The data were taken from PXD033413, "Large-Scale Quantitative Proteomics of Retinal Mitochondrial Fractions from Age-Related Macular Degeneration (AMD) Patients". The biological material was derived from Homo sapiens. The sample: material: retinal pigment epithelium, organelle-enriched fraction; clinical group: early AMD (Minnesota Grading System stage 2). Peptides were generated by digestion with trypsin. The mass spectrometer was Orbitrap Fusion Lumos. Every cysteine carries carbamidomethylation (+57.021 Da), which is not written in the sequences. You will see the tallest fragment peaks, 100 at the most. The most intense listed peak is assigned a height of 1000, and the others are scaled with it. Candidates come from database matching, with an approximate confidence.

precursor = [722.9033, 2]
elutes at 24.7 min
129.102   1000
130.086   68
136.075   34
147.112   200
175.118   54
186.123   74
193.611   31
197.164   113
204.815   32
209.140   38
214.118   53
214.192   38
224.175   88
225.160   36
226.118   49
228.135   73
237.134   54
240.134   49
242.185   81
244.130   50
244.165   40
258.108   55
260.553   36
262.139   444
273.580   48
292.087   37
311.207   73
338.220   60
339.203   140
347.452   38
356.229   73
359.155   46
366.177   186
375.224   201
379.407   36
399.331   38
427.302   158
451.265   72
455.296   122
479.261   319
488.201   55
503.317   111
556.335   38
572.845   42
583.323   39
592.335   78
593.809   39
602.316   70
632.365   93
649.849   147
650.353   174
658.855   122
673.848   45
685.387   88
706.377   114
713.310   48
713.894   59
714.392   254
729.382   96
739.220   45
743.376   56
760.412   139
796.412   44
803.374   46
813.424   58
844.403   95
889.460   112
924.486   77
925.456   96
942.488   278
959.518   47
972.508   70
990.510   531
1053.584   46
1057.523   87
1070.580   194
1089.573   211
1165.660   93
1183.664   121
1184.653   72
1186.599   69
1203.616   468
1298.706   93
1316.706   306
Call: KLNVTEQEKIDK [very high]
Elemental formula: C62H109N17O22; Monoisotopic mass: 1443.7933 Da; Error: -0.9 ppm; Bond coverage: 11 of 11; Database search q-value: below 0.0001; Protein match: Alpha-enolase (ENO1, P06733); Location: 81-92; Residues whose order the peaks leave open: none
Peak assignments:
* 129.102 = y1-H2O
* 130.086 = y1-NH3
* 147.112 = y1
* 186.123 = NV-CO internal
* 214.118 = NV internal
* 214.192 = a2
* 224.175 = b2-H2O
* 225.160 = b2-NH3
* 228.135 = LN internal
* 242.185 = b2
* 244.130 = y2-H2O
* 258.108 = EQ internal
* 262.139 = y2
* 338.220 = b3-H2O
* 339.203 = b3-NH3
* 356.229 = b3
* 359.155 = TEQ internal
* 375.224 = y3
* 427.302 = a4
* 455.296 = b4
* 488.201 = TEQE internal
* 503.317 = y4
* 592.335 = b10++
* 602.316 = y10++
* 632.365 = y5
* 649.849 = b11++
* 650.353 = b11++ isotope
* 658.855 = y11++
* 685.387 = b6
* 713.894 = precursor-H2O++
* 714.392 = precursor-NH3++
* 760.412 = y6
* 796.412 = b7-NH3
* 889.460 = y7
* 924.486 = b8-H2O
* 925.456 = b8-NH3
* 942.488 = b8
* 990.510 = y8
* 1070.580 = b9
* 1089.573 = y9
* 1165.660 = b10-H2O
* 1183.664 = b10
* 1186.599 = y10-NH3
* 1203.616 = y10
* 1316.706 = y11